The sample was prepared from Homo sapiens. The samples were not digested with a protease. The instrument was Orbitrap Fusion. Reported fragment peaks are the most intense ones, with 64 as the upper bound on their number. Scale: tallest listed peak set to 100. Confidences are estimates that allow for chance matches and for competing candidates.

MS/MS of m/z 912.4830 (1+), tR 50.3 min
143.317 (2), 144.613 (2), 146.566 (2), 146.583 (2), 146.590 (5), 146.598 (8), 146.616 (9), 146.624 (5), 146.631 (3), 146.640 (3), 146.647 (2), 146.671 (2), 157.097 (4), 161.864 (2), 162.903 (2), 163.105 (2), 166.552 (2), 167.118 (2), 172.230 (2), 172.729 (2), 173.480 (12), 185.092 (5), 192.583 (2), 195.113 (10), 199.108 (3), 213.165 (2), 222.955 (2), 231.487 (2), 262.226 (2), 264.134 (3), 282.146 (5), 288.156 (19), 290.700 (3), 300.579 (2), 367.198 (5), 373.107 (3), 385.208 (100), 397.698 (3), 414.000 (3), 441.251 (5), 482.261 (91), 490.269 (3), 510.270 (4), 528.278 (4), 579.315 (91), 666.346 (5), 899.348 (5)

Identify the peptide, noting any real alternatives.
FVSPPPPTA
Probability correct: 0.99

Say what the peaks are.
157.097 (internal-SP-CO), 167.118 (internal-PP-CO), 185.092 (internal-SP), 195.113 (internal-PP), 199.108 (internal-PT), 264.134 (internal-SPP-H2O), 282.146 (internal-SPP), 288.156 (y3), 367.198 (y4-H2O), 385.208 (y4), 482.261 (y5), 490.269 (internal-PPPPT), 510.270 (b5-H2O), 528.278 (b5), 579.315 (y6), 666.346 (y7)